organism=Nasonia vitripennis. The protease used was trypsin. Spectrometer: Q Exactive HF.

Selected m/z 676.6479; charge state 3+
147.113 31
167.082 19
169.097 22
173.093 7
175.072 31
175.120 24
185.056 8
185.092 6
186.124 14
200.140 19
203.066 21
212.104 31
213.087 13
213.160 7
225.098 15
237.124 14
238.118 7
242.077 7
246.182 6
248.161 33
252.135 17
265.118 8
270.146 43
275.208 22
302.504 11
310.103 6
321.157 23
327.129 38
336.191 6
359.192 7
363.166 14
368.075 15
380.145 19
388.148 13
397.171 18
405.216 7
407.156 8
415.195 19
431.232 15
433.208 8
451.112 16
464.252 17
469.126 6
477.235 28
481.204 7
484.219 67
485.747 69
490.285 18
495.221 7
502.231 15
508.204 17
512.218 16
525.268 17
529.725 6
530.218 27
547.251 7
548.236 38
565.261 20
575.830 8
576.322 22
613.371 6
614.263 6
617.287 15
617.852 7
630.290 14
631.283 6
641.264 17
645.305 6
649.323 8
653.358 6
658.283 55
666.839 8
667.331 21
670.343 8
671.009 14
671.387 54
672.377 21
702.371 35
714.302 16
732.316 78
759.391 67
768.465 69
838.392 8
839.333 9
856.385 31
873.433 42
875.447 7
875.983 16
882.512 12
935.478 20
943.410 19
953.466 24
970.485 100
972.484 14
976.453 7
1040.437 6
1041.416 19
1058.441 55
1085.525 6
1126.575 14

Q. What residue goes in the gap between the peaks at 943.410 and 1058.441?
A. Subtraction gives 115.031, which matches the residue mass of aspartate (D) (115.027).

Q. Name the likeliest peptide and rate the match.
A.
#1 DSGQKTDPNDPNGPDLETK: 0.90

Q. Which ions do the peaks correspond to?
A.
y1 +K	147.113
y2 +T	248.161
y4 +LE	490.285
y6 +PD	702.371
y7 +G	759.391
y8 +N	873.433
y9 +P	970.485
y9++	485.747
b2 +DS	203.066
b4 +GQ	388.148
b6 +KT	617.287
b7 +D	732.316
b9 +PN	943.410
b10 +D	1058.441
b10++	529.725
y3-H2O	359.192
y9-NH3	953.466
y9-NH3++	477.235
b2-H2O	185.056
b3-H2O	242.077
b7-H2O	714.302
b10-H2O	1040.437
b10-NH3	1041.416
a2	175.072
DPN internal	327.129
PNGPD internal	481.204